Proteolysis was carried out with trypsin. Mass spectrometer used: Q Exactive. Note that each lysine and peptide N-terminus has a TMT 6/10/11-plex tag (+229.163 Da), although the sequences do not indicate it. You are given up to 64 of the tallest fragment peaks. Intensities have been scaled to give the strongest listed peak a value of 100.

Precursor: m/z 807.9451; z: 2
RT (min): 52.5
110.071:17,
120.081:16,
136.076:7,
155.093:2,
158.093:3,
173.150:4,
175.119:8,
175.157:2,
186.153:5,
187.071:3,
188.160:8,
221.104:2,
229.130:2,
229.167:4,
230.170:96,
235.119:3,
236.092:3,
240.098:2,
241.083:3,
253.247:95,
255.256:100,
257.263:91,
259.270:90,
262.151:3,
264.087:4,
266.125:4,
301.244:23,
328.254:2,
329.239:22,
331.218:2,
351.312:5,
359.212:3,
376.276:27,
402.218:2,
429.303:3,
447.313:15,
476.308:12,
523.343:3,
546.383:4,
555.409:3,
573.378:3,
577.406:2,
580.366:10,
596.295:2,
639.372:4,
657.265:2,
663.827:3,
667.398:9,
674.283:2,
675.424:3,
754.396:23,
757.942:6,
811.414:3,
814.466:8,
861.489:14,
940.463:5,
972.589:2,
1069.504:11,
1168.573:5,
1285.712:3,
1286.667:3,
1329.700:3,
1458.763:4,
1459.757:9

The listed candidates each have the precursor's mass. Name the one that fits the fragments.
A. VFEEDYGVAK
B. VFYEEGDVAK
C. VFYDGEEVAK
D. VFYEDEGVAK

C.

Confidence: 99%
Labelled peaks:
m/z 120.081: imm(F)
m/z 136.076: imm(Y)
m/z 230.170: cleaved tag
m/z 301.244: a1
m/z 329.239: b1
m/z 376.276: y1
m/z 429.303: y2-H2O
m/z 447.313: y2
m/z 476.308: b2
m/z 546.383: y3
m/z 639.372: b3
m/z 675.424: y4
m/z 754.396: b4
m/z 811.414: b5
m/z 861.489: y6
m/z 940.463: b6
m/z 1069.504: b7
m/z 1168.573: b8